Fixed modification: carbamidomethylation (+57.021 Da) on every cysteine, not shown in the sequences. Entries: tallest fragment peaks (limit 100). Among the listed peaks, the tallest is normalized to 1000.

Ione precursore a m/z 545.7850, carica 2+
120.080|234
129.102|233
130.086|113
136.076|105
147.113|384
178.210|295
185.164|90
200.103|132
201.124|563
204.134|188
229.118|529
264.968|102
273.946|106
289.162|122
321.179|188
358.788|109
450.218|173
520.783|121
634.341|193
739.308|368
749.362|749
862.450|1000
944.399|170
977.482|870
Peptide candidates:
#1 IDIDALESSK | very high, 99%
Modifications: none
Elemental formula: C46H79N11O19
Monoisotopic mass: 1089.5554 Da
Precursor error: +0.1 ppm
Bonds covered: 7 of 9
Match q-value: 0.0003
Precursor neutral mass: 1089.555 Da
Peak annotations: 147.11 is y1; 321.18 is y3; 450.22 is y4; 634.34 is y6; 749.36 is y7; 862.45 is y8; 977.48 is y9; 229.12 is b2; 129.10 is y1-H2O; 130.09 is y1-NH3; 201.12 is a2

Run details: Species listed for the study: Spodoptera frugiperda and Trichoplusia ni. The sample: strain: High Five; material: cells; extract: tryptic peptides, high pH reversed-phase prefractionated; method: MaxQuant Andromeda peak list, HCD FTMS. Proteolysis: trypsin. Fragments with a clear isotope pattern were recalculated as singly charged ions.